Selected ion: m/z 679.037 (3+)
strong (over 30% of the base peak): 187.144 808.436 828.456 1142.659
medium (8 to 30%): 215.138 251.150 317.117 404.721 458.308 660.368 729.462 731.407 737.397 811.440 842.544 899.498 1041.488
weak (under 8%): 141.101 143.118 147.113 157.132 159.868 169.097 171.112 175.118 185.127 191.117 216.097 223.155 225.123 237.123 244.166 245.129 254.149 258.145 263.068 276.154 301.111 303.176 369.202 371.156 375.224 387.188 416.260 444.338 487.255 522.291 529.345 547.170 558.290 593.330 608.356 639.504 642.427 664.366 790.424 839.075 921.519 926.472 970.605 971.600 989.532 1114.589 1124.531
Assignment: HLPFLEALSQAPASDVLAR
P(correct): 99%
Molecular formula: C92H147N25O27
Theoretical neutral mass: 2034.0898 Da
Matched intensity: 56%
Bonds covered: 11 of 18
Protein: Receptor-type tyrosine-protein phosphatase N2 (PTPRN2, Q92932)
Residues: 154-172
Observed mass: 2034.089 Da
Labelled peaks:
- 141.101: AP-CO internal
- 157.132: AL-CO internal
- 169.097: AP internal
- 175.118: y1
- 185.127: AL internal
- 216.097: SQ internal
- 223.155: a2
- 245.129: PF internal
- 251.150: b2
- 369.202: b6++
- 371.156: PASD internal
- 404.721: b7++
- 458.308: y4
- 487.255: PFLE internal
- 558.290: PFLEA internal
- 608.356: b5
- 660.368: y6
- 731.407: y7
- 737.397: b6
- 790.424: b7-H2O
- 808.436: b7
- 811.440: y8-NH3
- 828.456: y8
- 899.498: y9
- 921.519: b8
- 1114.589: y11

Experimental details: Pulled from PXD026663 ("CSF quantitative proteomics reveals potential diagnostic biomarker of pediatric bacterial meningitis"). The sample material stems from Homo sapiens. Label-free proteomics of cerebrospinal fluid from children with bacterial meningitis, viral meningitis and non-infected hospital controls. The aim is to find proteins that distinguish bacterial meningitis from the other groups as diagnostic biomarkers. Conditions of this sample: material: cerebrospinal fluid. The protease here was trypsin. MS instrument: Q Exactive. Processing: isotope clusters collapsed and converted to charge 1; other peaks left as measured.